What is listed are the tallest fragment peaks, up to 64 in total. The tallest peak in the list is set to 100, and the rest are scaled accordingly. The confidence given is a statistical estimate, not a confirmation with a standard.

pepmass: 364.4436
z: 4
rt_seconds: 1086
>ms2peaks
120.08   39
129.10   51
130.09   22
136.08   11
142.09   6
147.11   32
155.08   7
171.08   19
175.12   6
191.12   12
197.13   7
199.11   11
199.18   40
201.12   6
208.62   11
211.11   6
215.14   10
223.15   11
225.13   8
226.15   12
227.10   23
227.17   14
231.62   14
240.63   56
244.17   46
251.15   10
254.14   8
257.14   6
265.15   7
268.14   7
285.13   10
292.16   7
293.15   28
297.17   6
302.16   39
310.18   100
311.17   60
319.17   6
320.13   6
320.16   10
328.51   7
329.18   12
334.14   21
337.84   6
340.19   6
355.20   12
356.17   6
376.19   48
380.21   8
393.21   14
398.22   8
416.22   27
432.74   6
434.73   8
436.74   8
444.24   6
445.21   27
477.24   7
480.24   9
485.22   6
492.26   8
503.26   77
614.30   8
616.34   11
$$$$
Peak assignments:
y1 +K: 147.11
y2 +P: 244.17
y4 +AE: 444.24
b2 +PE: 227.10
b3 +I: 340.19
b4 +H: 477.24
b5 +H: 614.30
b8+++ +IFH: 337.84
y1-H2O: 129.10
y1-NH3: 130.09
y2-H2O: 226.15
y3-H2O: 355.20
a2: 199.11
Imm-F: 120.08
Shortlist:
  PEIHHIFHAEPK (prob. 0.99)
Modified residues: none; Elemental formula: C68H99N19O17; Theoretical neutral mass: 1453.7466 Da; Precursor error: -0.9 ppm; Matched intensity: 25%; Bonds covered: 7 of 11; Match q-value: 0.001; Precursor neutral mass: 1453.745 Da

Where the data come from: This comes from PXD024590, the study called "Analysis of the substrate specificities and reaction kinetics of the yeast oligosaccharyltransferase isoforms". Species of origin: Saccharomyces cerevisiae. Immunopurified OST complexes (Ost4-1D4 tag) digested by FASP with trypsin; for site occupancy, peptides deglycosylated with EndoH; C18 ZipTip desalting; nanoLC C18 on Q Exactive, HCD data-dependent MS/MS (400–2000 m/z for occupancy, 800–2000 m/z for glycoprofiling). Experimental condition: strain: BY4742 derivative; material: purified oligosaccharyltransferase complex; genotype: OST3 complex only (ost6 deletion, OST3 overexpression, OST4-1D4 tag); extract: tryptic peptides, EndoH deglycosylated. Enzymatic digestion was performed using trypsin. Mass spectrometer: Q Exactive. Fragmentation method: HCD.